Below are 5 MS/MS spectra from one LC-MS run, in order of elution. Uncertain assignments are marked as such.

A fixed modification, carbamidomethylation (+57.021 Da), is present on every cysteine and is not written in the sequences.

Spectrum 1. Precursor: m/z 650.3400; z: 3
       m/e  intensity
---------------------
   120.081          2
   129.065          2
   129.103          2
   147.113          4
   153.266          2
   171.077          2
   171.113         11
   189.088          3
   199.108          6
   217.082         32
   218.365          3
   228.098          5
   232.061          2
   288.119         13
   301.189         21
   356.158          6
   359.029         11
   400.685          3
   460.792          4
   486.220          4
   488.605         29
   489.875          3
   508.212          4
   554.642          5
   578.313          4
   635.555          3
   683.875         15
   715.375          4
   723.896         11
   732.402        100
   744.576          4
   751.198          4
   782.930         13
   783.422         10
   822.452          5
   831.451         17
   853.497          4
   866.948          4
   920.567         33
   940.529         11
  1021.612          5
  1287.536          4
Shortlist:
1) TDAPTPGSNSTPGLRPVPGK (confidence 90%)
Modified residues: none
Protein's organism: Homo sapiens
Assigned peaks: 129.10 y1-H2O, 147.11 y1, 171.11 int(GL), 189.09 a2, 199.11 int(PT), 217.08 b2, 288.12 b3, 301.19 y3, 356.16 int(PGSN), 460.79 y9++, 486.22 b5, 578.31 y18+++, 683.88 y14++, 723.90 y15-NH3++, 732.40 y15++, 782.93 y16++, 822.45 y17-H2O++, 831.45 y17++, 920.57 y9, 1021.61 y10

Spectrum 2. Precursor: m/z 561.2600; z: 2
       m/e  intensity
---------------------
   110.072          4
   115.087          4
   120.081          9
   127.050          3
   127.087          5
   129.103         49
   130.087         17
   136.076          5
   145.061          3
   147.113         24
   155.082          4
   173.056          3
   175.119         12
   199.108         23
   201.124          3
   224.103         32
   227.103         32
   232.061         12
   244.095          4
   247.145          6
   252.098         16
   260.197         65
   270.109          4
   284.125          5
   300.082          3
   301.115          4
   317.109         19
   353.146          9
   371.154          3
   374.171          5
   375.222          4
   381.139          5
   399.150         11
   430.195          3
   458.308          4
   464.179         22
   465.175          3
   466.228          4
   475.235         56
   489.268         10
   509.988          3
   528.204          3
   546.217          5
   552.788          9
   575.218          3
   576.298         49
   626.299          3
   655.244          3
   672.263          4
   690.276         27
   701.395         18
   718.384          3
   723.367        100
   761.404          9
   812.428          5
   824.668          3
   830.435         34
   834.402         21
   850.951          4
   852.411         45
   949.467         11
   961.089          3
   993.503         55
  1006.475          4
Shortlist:
1) N[Deamidated]GPEFSNDIK (confidence 99%)
Modified residues: deamidation on N1
Protein's organism: Homo sapiens
Assigned peaks: 120.08 Imm-F, 127.09 int(GP-CO), 129.10 y1-H2O, 130.09 y1-NH3, 145.06 a2, 147.11 y1, 155.08 int(GP), 173.06 b2, 199.11 int(PE-CO), 227.10 int(PE), 252.10 b3-H2O, 260.20 y2, 270.11 b3, 284.13 int(GPE), 317.11 int(SND), 371.15 a4, 374.17 int(PEF), 375.22 y3, 381.14 b4-H2O, 399.15 b4, 430.20 int(SNDI), 464.18 int(FSND), 466.23 y8-H2O++, 475.24 y8++, 489.27 y4, 528.20 b5-H2O, 546.22 b5, 576.30 y5, 690.28 int(PEFSND), 723.37 y6, 834.40 y7-H2O, 852.41 y7, 949.47 y8, 1006.48 y9

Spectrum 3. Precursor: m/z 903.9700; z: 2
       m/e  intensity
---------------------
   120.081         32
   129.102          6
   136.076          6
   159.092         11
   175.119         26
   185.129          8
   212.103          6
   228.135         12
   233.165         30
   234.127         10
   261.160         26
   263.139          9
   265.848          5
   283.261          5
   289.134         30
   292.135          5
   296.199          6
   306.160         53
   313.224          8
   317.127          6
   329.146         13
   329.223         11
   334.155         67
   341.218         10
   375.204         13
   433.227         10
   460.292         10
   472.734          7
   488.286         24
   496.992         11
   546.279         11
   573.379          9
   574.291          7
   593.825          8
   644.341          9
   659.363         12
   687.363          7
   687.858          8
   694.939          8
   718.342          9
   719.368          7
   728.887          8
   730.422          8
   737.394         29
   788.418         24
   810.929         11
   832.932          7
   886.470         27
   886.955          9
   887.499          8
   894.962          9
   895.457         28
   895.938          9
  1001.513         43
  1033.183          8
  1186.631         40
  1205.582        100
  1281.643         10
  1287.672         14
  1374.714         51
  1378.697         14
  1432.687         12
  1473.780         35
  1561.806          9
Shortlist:
1) WFVSTGKDNLLNAWR (confidence 99%)
Modified residues: none
Assigned peaks: 120.08 Imm-F, 159.09 Imm-W, 175.12 y1, 228.14 int(NL), 306.16 a2, 334.16 b2, 341.22 int(NLL), 433.23 b3, 546.28 y4, 593.83 y10++, 644.34 y11++, 659.36 y5, 687.86 y12++, 728.89 y13-NH3++, 737.39 y13++, 788.42 b7-H2O, 810.93 y14++, 894.96 precursor-H2O++, 895.46 precursor-NH3++, 1001.51 y8, 1186.63 y10, 1287.67 y11, 1374.71 y12, 1473.78 y13

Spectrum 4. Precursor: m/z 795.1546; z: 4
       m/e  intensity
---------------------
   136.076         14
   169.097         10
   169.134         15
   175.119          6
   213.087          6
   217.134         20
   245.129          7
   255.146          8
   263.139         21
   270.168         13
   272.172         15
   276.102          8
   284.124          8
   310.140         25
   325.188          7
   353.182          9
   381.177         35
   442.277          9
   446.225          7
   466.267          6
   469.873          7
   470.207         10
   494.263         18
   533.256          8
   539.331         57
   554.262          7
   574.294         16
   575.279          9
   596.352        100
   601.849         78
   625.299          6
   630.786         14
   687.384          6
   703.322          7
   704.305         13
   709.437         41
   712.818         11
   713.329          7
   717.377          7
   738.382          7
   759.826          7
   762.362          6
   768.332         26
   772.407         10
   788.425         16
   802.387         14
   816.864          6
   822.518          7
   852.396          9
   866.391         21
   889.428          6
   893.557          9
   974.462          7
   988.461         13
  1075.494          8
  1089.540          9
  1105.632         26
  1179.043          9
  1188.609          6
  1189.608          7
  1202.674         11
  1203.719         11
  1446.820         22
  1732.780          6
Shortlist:
1) PAYSFHVSADGQM[Oxidation]QPVPFPPDALIGPGIPR (confidence 99%)
Modified residues: oxidation on M13
Protein's organism: Homo sapiens
Assigned peaks: 136.08 Imm-Y, 169.10 b2, 175.12 y1, 213.09 int(PD), 217.13 int(PF-CO), 245.13 int(PF), 255.15 y2-NH3, 270.17 y5++, 272.17 y2, 276.10 int(QM[Oxidation]), 284.12 int(PDA), 310.14 int(PPD), 325.19 int(QPV), 381.18 int(PPDA), 442.28 y4, 494.26 int(PPDAL), 539.33 y5, 554.26 int(PFPPD), 596.35 y6, 601.85 y12++, 625.30 int(PFPPDA), 630.79 b12++, 703.32 b6, 704.31 b13++, 709.44 y7, 759.83 b14-NH3++, 768.33 b14++, 802.39 b7, 816.86 b15++, 822.52 y8, 866.39 b16++, 889.43 b8, 893.56 y9, 988.46 b18++, 1075.49 b10, 1105.63 y11, 1188.61 y23++, 1202.67 y12, 1446.82 y14

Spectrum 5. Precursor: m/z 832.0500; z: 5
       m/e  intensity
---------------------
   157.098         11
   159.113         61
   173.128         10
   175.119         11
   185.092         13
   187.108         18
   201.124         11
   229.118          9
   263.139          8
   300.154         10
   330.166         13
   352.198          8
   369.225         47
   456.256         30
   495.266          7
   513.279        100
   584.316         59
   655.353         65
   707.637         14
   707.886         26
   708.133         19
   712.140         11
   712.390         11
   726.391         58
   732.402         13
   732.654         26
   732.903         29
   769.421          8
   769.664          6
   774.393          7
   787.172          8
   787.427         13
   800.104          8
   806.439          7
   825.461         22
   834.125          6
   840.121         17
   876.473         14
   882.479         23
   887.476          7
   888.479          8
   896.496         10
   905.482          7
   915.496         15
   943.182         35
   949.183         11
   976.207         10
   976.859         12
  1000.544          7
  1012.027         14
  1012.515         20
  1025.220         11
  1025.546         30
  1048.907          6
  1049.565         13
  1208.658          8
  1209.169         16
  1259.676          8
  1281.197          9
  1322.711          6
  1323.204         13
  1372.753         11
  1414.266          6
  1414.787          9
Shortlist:
1) SVPSPMTFLLLVKGQQADLARYSVTQVTVEAVAAAGSPPR isolated at M+1 (confidence 35%)
2) SVPSPMTFLLLVKGQQADLARYSVTQ[Deamidated]VTVEAVAAAGSPPR (confidence 30%)
3) SVPSPMTFLLLVKGQQ[Deamidated]ADLARYSVTQVTVEAVAAAGSPPR (confidence 10%)
4) SVPSPMTFLLLVKGQ[Deamidated]QADLARYSVTQVTVEAVAAAGSPPR (confidence 10%)
Protein's organism: Homo sapiens
Assigned peaks under the best match: 157.10 int(PS-CO), 159.11 a2, 173.13 int(VT-CO), 175.12 y1, 185.09 int(PS), 187.11 b2, 201.12 int(VT), 229.12 int(DL), 300.15 int(ADL), 330.17 int(TVE), 352.20 y3-NH3, 369.23 y3, 456.26 y4, 495.27 y5-H2O, 513.28 y5, 584.32 y6, 655.35 y7, 726.39 y8, 825.46 y9, 896.50 y10, 1025.55 y11, 1208.66 b22++, 1209.17 b22++ 13C

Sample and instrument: Origin (species): Homo sapiens. For digestion, trypsin was used. The data were collected using HCD fragmentation.